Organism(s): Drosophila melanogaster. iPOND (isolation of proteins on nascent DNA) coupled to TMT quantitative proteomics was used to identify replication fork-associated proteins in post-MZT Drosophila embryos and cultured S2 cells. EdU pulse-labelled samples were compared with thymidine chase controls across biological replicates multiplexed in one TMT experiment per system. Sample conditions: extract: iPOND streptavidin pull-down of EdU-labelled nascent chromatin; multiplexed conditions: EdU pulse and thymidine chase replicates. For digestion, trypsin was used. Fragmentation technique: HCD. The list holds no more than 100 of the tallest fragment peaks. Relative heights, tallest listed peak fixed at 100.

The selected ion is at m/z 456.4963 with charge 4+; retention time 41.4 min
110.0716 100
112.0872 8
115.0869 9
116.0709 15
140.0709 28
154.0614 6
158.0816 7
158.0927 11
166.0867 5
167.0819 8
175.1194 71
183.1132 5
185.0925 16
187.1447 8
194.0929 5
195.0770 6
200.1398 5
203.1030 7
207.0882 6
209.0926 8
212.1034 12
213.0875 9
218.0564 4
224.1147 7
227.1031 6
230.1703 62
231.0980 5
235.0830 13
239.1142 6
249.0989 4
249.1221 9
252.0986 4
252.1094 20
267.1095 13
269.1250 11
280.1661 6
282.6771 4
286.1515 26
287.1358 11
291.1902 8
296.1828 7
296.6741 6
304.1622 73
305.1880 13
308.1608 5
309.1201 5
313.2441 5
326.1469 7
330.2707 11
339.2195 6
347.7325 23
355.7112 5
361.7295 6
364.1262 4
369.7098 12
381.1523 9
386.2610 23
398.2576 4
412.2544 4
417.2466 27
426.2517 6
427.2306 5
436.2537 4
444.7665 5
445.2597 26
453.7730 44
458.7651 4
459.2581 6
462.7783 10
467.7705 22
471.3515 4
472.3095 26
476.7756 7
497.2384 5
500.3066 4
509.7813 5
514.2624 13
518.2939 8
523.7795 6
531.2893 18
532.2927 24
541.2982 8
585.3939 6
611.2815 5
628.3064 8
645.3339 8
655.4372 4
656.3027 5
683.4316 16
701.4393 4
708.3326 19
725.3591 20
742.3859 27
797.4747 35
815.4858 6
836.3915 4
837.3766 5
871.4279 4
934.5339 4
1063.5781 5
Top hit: ETIK[TMT6plex]NHEPNNLER [high, 99%]
Modifications: a TMT 6/10/11-plex tag on K4
Theoretical neutral mass: 1821.9536 Da
Mass error: +1.4 ppm
Explained intensity: 60%
Bonds covered: 10 of 12
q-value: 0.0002
Source protein: UPF0389 protein CG9231 (CG9231, Q9VW12)
Organism: Drosophila melanogaster
Peak annotations:
110.07	imm. H
112.09	imm. R-NH3
158.09	y1-NH3+
175.12	y1+
203.10	a2+
209.09	int(EP-H2O)
212.10	int(PN)
213.09	b2-H2O+
224.11	int(NH-CO)
227.10	int(EP)
230.17	intact tag
231.10	b2+
239.11	int(HE-CO)
249.10	int(HE-H2O)
252.11	int(NH)
267.11	int(HE)
286.15	y2-H2O+
287.14	y2-NH3+
304.16	y2+
326.15	int(PNN)
381.15	int(NHE)
417.25	y3+
467.77	b6-H2O++
471.35	int(IK[TMT6plex])
472.31	int(K[TMT6plex]N)
476.78	b6++
514.26	y4-NH3+
531.29	y4+
532.29	b7-H2O++
541.30	b7++
585.39	int(IK[TMT6plex]N)
628.31	y5-NH3+
645.33	y5+
683.43	b4-H2O+
701.44	b4+
725.36	y6-NH3+
742.39	y6+
797.47	b5-H2O+
815.49	b5+
871.43	y7+
934.53	b6-H2O+
1063.58	b7-H2O+